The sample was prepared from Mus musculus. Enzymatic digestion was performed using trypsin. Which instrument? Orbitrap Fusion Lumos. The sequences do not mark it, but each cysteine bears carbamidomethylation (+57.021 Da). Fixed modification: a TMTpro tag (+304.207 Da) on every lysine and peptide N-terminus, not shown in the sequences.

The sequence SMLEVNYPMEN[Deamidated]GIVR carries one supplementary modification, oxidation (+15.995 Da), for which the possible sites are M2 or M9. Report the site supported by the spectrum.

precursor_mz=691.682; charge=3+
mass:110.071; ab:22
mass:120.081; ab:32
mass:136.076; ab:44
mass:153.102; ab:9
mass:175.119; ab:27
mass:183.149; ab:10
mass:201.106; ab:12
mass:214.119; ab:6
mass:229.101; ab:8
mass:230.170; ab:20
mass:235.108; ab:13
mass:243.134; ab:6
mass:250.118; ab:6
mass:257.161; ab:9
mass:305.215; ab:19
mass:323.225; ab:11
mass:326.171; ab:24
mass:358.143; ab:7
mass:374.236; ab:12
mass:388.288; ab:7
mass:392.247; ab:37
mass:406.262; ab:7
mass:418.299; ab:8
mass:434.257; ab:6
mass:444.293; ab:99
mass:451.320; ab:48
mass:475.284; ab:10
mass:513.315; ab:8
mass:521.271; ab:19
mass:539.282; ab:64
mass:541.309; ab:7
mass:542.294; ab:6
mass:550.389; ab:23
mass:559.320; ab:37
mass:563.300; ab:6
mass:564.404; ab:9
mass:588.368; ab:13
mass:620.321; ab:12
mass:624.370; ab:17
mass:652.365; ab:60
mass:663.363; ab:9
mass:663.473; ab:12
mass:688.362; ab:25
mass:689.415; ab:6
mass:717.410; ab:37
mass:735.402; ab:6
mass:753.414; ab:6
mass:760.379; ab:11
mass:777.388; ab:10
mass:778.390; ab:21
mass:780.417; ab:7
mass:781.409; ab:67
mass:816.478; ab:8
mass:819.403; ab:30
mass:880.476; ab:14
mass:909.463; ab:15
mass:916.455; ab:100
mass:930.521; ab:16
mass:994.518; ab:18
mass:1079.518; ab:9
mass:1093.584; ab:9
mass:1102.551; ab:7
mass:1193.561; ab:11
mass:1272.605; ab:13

b2+ at 539.282, b4+ at 781.409 and y8+ at 916.455 can be matched with the modification on M2, but not with it on M9. The peptide is SM[Oxidation]LEVNYPMEN[Deamidated]GIVR, with the modification on M2.

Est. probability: 0.99
Peak labels: 175.119 is y1+, 444.293 is y4+, 559.320 is y5+, 688.362 is y6+, 819.403 is y7+, 916.455 is y8+, 1079.518 is y9+, 1193.561 is y10+, 392.247 is b1+, 539.282 is b2+, 652.365 is b3+, 781.409 is b4+, 880.476 is b5+, 994.518 is b6+, 257.161 is y2-NH3+, 542.294 is y5-NH3+, 475.284 is b2-CH4SO+, 521.271 is b2-H2O+, 588.368 is b3-CH4SO+, 717.410 is b4-CH4SO+, 816.478 is b5-CH4SO+, 930.521 is b6-CH4SO+, 1093.584 is b7-CH4SO+, 624.370 is a3+, 753.414 is a4+, 201.106 is int. PM-CO, 214.119 is int. VN, 229.101 is int. PM, 243.134 is int. LE, 358.143 is int. PME, 136.076 is immonium Y, 305.215 is intact tag